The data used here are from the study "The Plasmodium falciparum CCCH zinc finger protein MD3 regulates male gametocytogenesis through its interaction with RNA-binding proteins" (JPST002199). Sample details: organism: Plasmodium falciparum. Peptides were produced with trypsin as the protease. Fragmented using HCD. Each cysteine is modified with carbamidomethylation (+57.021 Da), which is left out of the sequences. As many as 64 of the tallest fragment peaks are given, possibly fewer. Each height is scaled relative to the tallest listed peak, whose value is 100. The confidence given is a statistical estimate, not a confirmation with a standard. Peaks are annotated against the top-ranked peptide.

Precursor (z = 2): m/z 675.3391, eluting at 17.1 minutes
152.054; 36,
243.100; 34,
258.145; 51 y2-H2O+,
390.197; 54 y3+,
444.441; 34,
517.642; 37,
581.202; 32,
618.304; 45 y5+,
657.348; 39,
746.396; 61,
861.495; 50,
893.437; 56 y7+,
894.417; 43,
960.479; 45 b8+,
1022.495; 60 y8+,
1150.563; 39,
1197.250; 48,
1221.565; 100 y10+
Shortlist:
1) KAQEFQVENEK (99%)
Elemental formula: C58H92N16O21
Theoretical neutral mass: 1348.6623 Da
Precursor error: +1.0 ppm
Intensity explained: 47%
Bonds covered: 5 of 10
Order not fixed by the main ion series: A2-Q3, F5-Q6, V7-E8, N9-K11